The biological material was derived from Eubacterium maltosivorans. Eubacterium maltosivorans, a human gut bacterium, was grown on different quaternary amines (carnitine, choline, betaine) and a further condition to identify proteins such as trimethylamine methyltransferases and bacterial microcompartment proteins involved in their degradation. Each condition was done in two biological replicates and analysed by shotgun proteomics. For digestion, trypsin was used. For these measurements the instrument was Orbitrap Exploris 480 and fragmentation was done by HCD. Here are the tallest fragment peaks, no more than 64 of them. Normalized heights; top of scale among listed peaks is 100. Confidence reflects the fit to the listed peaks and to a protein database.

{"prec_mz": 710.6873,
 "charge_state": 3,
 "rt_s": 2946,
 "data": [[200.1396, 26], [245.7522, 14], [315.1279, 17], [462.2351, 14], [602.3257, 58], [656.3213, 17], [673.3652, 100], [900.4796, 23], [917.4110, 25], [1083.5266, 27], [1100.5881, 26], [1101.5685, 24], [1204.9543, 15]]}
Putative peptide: NIDM[Oxidation]DAQLIAENIAGQLER
Reliability: 90%
Theoretical neutral mass: 2129.0423 Da
Error: -1.0 ppm
Matched intensity: 74%
Source protein: Small ribosomal subunit protein uS3 (rpsC, A0A4P9C8C9)
Position in protein: 108-126
Species: Eubacterium maltosivorans
Precursor neutral mass: 2129.040 Da
Fragment assignments:
673.3652	y6
602.3257	y5
1083.5266	b10-H2O
1100.5881	y10
200.1396	a2
917.4110	b8
900.4796	y8